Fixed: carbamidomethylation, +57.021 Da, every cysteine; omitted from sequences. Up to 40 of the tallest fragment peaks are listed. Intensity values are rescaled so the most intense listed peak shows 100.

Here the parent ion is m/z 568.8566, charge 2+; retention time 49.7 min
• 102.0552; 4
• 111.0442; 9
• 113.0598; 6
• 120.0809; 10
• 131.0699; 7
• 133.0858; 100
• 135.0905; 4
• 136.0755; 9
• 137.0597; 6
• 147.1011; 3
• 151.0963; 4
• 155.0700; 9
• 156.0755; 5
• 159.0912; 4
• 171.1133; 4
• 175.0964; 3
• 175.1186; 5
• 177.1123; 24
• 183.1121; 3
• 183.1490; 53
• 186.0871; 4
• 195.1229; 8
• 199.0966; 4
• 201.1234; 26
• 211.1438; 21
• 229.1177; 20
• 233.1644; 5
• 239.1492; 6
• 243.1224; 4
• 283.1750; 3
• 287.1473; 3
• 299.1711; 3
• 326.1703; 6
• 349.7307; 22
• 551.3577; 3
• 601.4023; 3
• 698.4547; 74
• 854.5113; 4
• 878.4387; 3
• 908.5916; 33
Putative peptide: VEPIPSILLR, 99%
Chemical formula: C53H93N13O14
Precursor error: +1.9 ppm
Bonds covered: 5 of 9
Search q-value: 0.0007
Observed mass: 1135.699 Da
Order not shown by the fragments: V1-E2, S6-L9
Peak assignments: 175.1186 = y1+, 601.4023 = y5+, 698.4547 = y6+, 349.7307 = y6++, 908.5916 = y8+, 229.1177 = b2+, 326.1703 = b3+, 201.1234 = a2+, 102.0552 = immonium E

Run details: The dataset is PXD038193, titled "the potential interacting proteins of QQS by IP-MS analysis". Sample organism: Arabidopsis thaliana. The sample: material: anthers; time: flower stage 12-15; genotype: QQS overexpression (35S:QQS-GFP); extract: anti-GFP immunoprecipitation. Protease for the digest: trypsin. Fragmentation by HCD; spectra measured on LTQ.